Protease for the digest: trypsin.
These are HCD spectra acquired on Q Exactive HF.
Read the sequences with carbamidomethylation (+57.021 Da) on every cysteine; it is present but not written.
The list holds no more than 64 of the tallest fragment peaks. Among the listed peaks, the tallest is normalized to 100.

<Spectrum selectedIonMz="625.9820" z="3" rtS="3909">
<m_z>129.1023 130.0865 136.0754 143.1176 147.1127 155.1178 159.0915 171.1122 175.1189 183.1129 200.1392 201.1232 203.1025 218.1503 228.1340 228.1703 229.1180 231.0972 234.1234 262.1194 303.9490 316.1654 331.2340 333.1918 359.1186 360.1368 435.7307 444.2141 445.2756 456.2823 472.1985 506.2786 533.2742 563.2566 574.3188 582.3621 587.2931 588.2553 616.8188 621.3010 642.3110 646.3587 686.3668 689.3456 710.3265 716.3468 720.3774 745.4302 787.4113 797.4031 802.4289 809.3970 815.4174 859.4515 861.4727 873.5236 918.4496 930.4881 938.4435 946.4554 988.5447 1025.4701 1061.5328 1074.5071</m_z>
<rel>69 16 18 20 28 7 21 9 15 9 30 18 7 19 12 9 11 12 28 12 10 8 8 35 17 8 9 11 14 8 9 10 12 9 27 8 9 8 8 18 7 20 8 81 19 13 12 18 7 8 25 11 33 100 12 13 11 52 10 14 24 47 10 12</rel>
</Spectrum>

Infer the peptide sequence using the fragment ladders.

The 3+ precursor at m/z 625.9820 corresponds to a neutral mass of 1874.924 Da.

Here is the y series, read from the C-terminus and starting from water plus a proton (19.018):
y1 147.1127: +128.0949 = K
y2 218.1503: +71.0376 = A
y3 331.2340: +113.0837 = L/I
y4 445.2756: +114.0416 = N
y5 574.3188: +129.0432 = E
y6 689.3456: +115.0268 = D
y7 802.4289: +113.0833 = L/I
y8 859.4515: +57.0226 = G
y9 930.4881: +71.0366 = A
y10 1061.5328: +131.0447 = M
MH+ - last y ion: 814.40 = residues not identified by this step

Reading the b ions from the N-terminus, with a proton (1.007) as the start:
b2 228.1703: +227.1630 = possibly K + V (order not shown)
b4 456.2823: +228.1120 = possibly D + L/I, or E + V, or M + P (order not shown)
b6 686.3668: +230.0845 = possibly E + T (order not shown)
b7 815.4174: +129.0506 = E
b8 946.4554: +131.0380 = M
b 1074.5071: +128.0517 = possibly Q, or A + G (order not shown)

These singly charged ions give only part of the sequence: [227.1630 Da][228.1120 Da][230.0845 Da]EMAGLDENLAK. Read L as L or I.

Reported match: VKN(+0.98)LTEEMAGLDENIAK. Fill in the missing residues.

Gap 227.1630 -> VK (227.163)
Gap 228.1120 -> N(+0.98)L (228.111)
Gap 230.0845 -> TE (230.090)
Whole peptide: calculated 1874.930 Da, measured 1874.924.

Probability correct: 95%
Peaks accounted for: y1 (147.11) | y2 (218.15) | y3 (331.23) | y4 (445.28) | y5 (574.32) | y6 (689.35) | y7 (802.43) | y8 (859.45) | y9 (930.49) | y10 (1061.53) | b2 (228.17) | b4 (456.28) | b6 (686.37) | b7 (815.42) | b8 (946.46) | b10 (1074.51) | y1-H2O (129.10) | y1-NH3 (130.09) | y2-H2O (200.14) | y2-NH3 (201.12) | b7-H2O (797.40) | GL-CO internal (143.12) | GL internal (171.11) | TE-CO internal (203.10) | NI internal (228.13) | N(+0.98)L internal (229.12) | TE internal (231.10) | DEN internal (359.12) | TEE internal (360.14)